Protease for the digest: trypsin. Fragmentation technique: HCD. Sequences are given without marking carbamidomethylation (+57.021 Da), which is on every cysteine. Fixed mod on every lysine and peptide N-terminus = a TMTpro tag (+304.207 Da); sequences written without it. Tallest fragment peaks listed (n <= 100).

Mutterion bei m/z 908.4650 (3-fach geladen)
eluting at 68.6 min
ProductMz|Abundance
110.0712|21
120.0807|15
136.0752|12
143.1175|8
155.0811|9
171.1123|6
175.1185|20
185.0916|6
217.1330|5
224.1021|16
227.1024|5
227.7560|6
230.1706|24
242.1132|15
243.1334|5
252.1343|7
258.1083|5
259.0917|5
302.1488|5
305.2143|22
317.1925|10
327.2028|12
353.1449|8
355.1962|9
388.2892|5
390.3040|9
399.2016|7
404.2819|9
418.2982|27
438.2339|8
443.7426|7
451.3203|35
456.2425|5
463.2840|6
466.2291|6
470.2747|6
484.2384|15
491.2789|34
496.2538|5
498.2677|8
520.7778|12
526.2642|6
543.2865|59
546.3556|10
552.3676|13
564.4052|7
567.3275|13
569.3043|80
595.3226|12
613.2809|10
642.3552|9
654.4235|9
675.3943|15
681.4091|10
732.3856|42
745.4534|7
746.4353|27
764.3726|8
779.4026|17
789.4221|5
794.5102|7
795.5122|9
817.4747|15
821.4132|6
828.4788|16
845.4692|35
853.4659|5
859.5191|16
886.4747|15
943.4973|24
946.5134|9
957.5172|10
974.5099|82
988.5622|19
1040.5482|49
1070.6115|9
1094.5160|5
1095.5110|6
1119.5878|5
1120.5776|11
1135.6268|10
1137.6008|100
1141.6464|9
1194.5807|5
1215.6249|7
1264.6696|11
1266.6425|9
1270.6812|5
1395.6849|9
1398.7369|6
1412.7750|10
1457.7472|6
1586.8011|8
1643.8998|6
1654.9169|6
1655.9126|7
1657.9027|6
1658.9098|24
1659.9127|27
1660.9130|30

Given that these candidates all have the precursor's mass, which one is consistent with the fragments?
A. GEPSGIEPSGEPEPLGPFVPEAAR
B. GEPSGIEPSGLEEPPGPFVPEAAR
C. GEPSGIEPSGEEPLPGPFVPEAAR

Answer: B
In terms of matched b and y ions, the counts are 13 for A, 20 for B and 15 for C.

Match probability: 0.99
Fragment annotation: 1137.60 is y11 | 974.51 is b7 | 569.30 is y11^2+ | 543.29 is y5 | 1040.55 is y10 | 732.39 is b5 | 845.47 is b6 | 491.28 is b2 | 943.50 is y9 | 305.21 is intact tag | 175.12 is y1 | 224.10 is internal PSG-H2O | 242.11 is internal PSG | 120.08 is F immonium | 817.47 is a6 | 484.24 is internal PSGIE | 886.47 is y8 | 520.78 is y10^2+ | 595.32 is internal PPGPFV | 1120.58 is y11-NH3 | 317.19 is y3 | 613.28 is internal PSGLEE | 1266.64 is y12 | 946.51 is a7 | 1395.68 is y13 | 355.20 is internal PSGI | 155.08 is internal PG | 642.36 is y6 | 498.27 is internal PGPFV | 143.12 is internal GI-CO | 1215.62 is b10 | 399.20 is internal PGPF | 443.74 is y8^2+ | 252.13 is internal PPG | 1457.75 is b12 | 526.26 is y5-NH3 | 463.28 is a2 | 171.11 is internal GI | 185.09 is internal PS | 259.09 is internal EE | 496.25 is internal PPGPF | 1119.59 is y11-H2O | 789.42 is y7 | 302.15 is internal GPF | 243.13 is internal IE | 227.10 is internal EP
Looks chimeric with: LQEALEFETK [z=2] - 451.32 is y1 | 546.36 is b2 | 552.37 is y2 | 675.39 is b3 | 681.41 is y3 | 746.44 is b4 | 828.48 is y4 | 859.52 is b5 | 957.52 is y5 | 988.56 is b6 | 1135.63 is b7 | 1141.65 is y7 | 1264.67 is b8 | 1270.68 is y8 | 1398.74 is y9